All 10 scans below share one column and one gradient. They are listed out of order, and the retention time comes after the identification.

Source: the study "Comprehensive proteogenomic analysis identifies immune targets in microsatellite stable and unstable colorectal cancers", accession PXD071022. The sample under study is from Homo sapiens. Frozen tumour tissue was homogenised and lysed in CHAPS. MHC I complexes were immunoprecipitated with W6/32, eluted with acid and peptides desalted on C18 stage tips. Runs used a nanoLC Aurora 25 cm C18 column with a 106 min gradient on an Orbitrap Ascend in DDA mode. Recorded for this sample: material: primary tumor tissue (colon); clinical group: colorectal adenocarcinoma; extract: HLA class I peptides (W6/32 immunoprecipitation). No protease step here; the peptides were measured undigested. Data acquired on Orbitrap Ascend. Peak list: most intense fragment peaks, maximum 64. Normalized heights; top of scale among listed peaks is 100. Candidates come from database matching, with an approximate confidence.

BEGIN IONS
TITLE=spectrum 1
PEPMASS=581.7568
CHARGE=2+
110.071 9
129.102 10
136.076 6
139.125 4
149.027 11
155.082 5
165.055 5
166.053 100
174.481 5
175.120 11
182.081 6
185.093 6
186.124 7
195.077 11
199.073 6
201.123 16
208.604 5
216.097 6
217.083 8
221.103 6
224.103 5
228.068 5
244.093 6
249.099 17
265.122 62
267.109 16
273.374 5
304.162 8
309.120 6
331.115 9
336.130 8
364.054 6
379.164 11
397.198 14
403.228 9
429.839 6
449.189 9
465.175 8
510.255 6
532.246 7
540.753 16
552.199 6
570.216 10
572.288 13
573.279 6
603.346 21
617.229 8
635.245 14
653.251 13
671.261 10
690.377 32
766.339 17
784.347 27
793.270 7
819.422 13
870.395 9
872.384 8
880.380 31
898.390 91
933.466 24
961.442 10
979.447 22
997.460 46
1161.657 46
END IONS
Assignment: EHSESTLNVM[Oxidation]
Certainty: 99%
Fragment matches:
mz,ion
110.071,immonium H
166.053,y1
199.073,internal SE-H2O
201.123,y2-CH4SO
217.083,internal SE
249.099,b2-H2O
265.122,y2
267.109,b2
379.164,y3
465.175,b4-H2O
552.199,b5-H2O
570.216,b5
653.251,b6-H2O
671.261,b6
766.339,b7-H2O
784.347,b7
870.395,a8
880.380,b8-H2O
898.390,b8
979.447,b9-H2O
997.460,b9
tR = 29.9 min

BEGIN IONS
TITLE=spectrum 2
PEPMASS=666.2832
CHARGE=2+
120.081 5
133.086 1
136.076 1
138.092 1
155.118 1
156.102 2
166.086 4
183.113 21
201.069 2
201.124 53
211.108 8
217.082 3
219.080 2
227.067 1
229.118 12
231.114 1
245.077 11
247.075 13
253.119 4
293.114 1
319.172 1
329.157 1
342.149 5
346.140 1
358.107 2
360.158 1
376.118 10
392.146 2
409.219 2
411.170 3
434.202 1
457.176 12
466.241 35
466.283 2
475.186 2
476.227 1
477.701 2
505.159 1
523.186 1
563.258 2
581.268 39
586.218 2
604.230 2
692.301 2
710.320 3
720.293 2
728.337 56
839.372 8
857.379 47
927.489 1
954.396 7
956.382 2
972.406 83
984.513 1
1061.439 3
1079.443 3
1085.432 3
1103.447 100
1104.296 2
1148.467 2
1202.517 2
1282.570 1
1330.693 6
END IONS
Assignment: EVMDEFDGRSF
Certainty: 99%
Fragment matches:
mz,ion
120.081,immonium F
166.086,y1
201.124,a2
211.108,b2-H2O
217.082,internal DE-CO
219.080,internal MD-CO
227.067,internal DE-H2O
229.118,b2
231.114,internal VM
245.077,internal DE
247.075,internal MD
253.119,y2
329.157,internal DGR
342.149,b3-H2O
358.107,internal MDE-H2O
360.158,b3
376.118,internal MDE
392.146,internal DEF
409.219,y3
457.176,b4-H2O
466.241,y4
475.186,b4
476.227,internal FDGR
477.701,y8-H2O 2+
523.186,internal MDEF
563.258,y5-H2O
581.268,y5
586.218,b5-H2O
604.230,b5
710.320,y6-H2O
728.337,y6
839.372,y7-H2O
857.379,y7
954.396,y8-H2O
972.406,y8
1061.439,b9-H2O
1079.443,b9
1085.432,y9-H2O
1103.447,y9
1148.467,b10-H2O
1202.517,y10
tR = 82.7 min

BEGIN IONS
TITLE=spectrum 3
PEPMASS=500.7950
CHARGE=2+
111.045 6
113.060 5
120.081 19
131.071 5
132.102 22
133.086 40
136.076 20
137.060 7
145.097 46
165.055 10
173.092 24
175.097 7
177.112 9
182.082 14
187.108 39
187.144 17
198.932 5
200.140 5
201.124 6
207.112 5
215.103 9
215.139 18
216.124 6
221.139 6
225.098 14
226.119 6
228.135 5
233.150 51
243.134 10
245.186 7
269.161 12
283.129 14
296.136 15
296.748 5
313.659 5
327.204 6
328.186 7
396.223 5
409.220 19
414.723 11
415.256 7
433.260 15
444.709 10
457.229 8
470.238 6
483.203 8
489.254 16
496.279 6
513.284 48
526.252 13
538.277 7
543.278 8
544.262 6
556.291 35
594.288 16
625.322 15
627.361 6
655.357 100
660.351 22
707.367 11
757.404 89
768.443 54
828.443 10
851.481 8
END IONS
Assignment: SHAIFVITI
Certainty: 99%
Fragment matches:
mz,ion
120.081,immonium F
132.102,y1
215.139,y2-H2O
225.098,b2
233.150,y2
296.136,b3
328.186,b6 2+
409.220,b4
538.277,b5-H2O
556.291,b5
627.361,a6
655.357,b6
768.443,b7
851.481,b8-H2O
tR = 107.5 min

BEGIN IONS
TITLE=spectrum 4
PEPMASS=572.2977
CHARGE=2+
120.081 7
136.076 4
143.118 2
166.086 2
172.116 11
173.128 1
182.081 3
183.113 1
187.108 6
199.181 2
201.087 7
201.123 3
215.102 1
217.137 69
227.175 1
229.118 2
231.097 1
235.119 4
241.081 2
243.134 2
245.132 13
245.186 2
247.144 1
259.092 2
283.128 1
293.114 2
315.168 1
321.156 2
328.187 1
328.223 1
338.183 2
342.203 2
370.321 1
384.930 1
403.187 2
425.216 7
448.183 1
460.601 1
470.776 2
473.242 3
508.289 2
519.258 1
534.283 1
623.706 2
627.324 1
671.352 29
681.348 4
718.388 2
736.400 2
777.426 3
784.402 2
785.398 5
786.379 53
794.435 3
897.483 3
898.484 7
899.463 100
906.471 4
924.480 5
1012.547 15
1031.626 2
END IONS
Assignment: MIIDVFSRY
Certainty: 99%
Fragment matches:
mz,ion
120.081,immonium F
136.076,immonium Y
182.081,y1
187.108,internal DV-CO
199.181,internal II-CO
201.123,internal ID-CO
215.102,internal DV
217.137,a2
227.175,internal II
229.118,internal ID
245.132,b2
247.144,internal VF
321.156,y2-NH3
328.187,internal IDV
338.183,y2
342.203,internal IID
425.216,y3
473.242,b4
671.352,y5
786.379,y6
899.463,y7
1012.547,y8
tR = 105.6 min

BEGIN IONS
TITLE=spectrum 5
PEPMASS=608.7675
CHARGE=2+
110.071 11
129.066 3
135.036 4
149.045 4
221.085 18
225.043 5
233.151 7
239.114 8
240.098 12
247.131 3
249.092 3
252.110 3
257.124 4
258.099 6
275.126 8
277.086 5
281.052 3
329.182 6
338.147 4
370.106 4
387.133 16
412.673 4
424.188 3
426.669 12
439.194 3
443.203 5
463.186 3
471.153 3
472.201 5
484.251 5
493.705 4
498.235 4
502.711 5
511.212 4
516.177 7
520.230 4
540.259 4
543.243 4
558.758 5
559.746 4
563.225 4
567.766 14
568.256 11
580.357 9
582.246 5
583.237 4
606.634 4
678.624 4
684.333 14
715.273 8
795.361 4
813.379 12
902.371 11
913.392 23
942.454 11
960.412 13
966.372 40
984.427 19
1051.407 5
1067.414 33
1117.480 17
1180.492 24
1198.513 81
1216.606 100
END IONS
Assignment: QQM[Oxidation]EAEHNTL
Certainty: 99%
Fragment matches:
mz,ion
110.071,immonium H
233.151,y2
239.114,b2-H2O
240.098,b2-NH3
257.124,b2
329.182,y3-H2O
338.147,internal AEH
387.133,b3-NH3
426.669,b7-H2O 2+
472.201,y8-NH3 2+
484.251,y4
516.177,b4-NH3
684.333,y6
715.273,b6-H2O
795.361,y7-H2O
813.379,y7
960.412,y8
966.372,b8-H2O
1067.414,b9-H2O
tR = 22.3 min

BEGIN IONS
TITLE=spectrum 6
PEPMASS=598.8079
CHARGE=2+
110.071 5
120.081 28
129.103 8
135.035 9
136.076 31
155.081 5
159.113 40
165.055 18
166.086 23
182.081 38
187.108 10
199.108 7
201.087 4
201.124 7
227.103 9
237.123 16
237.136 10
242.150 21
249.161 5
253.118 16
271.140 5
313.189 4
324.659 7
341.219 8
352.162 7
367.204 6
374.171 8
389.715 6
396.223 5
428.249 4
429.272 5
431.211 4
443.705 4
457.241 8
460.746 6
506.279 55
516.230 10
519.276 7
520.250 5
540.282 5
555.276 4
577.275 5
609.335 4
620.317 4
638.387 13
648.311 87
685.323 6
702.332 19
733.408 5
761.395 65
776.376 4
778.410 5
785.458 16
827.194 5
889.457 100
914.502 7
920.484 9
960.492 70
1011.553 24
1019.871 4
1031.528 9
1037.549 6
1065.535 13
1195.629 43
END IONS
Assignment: VHDPAGALQAAF
Certainty: 99%
Fragment matches:
mz,ion
110.071,immonium H
120.081,immonium F
166.086,y1
237.123,y2
237.136,b2
242.150,internal LQ
271.140,internal QAA
313.189,internal ALQ
324.659,b7 2+
352.162,b3
520.250,b5
577.275,b6
620.317,a7
648.311,b7
761.395,b8
889.457,b9
960.492,b10
1031.528,b11
tR = 79.8 min

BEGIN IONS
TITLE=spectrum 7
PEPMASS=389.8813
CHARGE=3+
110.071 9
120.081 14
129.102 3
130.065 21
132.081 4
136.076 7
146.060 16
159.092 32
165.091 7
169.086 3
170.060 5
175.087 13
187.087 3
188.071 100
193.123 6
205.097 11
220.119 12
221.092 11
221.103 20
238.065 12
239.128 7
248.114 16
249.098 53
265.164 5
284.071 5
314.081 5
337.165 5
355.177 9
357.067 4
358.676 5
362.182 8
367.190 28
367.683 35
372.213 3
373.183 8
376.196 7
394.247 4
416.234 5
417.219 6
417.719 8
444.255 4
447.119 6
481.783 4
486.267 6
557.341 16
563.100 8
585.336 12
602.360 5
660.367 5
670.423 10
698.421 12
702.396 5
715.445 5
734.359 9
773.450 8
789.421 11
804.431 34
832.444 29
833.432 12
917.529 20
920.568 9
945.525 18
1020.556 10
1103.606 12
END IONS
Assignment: QHISERVLW
Certainty: 99%
Fragment matches:
mz,ion
110.071,immonium H
159.092,immonium W
187.087,y1-H2O
205.097,y1
248.114,b2-H2O
249.098,b2-NH3
362.182,b3-NH3
367.190,b6-H2O 2+
367.683,b6-NH3 2+
373.183,internal SER
376.196,b6 2+
417.219,b7-NH3 2+
486.267,internal ISER
702.396,y5
734.359,b6-NH3
789.421,y6
832.444,b7-H2O
833.432,b7-NH3
945.525,b8-H2O
tR = 67.6 min

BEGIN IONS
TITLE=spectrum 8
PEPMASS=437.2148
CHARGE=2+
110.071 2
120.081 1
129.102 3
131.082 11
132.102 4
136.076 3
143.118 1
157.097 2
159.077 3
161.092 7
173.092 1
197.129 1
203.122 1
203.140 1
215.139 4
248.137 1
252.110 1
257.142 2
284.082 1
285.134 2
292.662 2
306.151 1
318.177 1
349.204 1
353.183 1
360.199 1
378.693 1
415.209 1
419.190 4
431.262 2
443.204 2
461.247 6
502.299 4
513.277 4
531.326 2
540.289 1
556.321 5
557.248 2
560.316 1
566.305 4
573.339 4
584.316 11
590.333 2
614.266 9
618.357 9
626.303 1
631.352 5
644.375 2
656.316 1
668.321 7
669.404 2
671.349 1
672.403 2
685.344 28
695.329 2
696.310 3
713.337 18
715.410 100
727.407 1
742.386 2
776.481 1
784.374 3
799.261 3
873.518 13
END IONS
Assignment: ASFHNGVAA
Certainty: 99%
Fragment matches:
mz,ion
110.071,immonium H
120.081,immonium F
131.082,a2
159.077,b2
161.092,y2
415.209,a4
443.204,b4
557.248,b5
614.266,b6
685.344,a7
695.329,b7-H2O
696.310,b7-NH3
713.337,b7
784.374,b8
tR = 28.2 min

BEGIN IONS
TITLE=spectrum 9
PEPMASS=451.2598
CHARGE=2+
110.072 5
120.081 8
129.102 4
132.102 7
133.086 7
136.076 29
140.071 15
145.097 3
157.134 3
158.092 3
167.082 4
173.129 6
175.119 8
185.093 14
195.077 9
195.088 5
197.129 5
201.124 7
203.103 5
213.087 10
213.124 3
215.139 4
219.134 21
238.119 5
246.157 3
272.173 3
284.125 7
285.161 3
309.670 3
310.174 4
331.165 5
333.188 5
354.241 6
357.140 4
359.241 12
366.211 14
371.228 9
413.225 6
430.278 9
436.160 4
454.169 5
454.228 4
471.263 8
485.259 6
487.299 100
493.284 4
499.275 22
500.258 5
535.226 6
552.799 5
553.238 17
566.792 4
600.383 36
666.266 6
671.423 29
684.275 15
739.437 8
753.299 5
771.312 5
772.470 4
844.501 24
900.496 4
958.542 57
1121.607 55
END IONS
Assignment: ETALGALAR
Certainty: 99%
Fragment matches:
mz,ion
158.092,y1-NH3
175.119,y1
203.103,a2
213.087,b2-H2O
246.157,y2
284.125,b3-H2O
359.241,y3
430.278,y4
454.228,b5-H2O
487.299,y5
600.383,y6
671.423,y7
772.470,y8
Apparently also in the isolation window: GHSGDVMSL/2 at m/z 451.71, with y1 132.102, b2 195.088, y2 219.134, b5 454.169, b6 553.238, b7 684.275, b8 771.312
tR = 53.4 min

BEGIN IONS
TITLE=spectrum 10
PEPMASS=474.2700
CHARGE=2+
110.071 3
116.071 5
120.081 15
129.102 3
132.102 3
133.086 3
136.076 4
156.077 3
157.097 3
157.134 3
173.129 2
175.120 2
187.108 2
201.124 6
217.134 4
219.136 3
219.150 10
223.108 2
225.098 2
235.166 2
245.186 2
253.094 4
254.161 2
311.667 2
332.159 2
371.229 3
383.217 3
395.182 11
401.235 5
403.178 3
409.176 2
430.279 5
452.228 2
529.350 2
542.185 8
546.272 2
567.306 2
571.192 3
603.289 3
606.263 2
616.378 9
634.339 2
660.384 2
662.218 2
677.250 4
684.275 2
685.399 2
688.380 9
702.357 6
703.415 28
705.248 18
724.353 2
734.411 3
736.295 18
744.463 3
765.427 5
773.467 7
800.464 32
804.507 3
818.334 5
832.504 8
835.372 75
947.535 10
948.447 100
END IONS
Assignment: FPSSVAALR
Certainty: 99%
Fragment matches:
mz,ion
120.081,immonium F
175.120,y1
217.134,a2
332.159,b3
430.279,y4
529.350,y5
616.378,y6
685.399,y7-H2O
703.415,y7
800.464,y8
947.535,precursor
tR = 63.1 min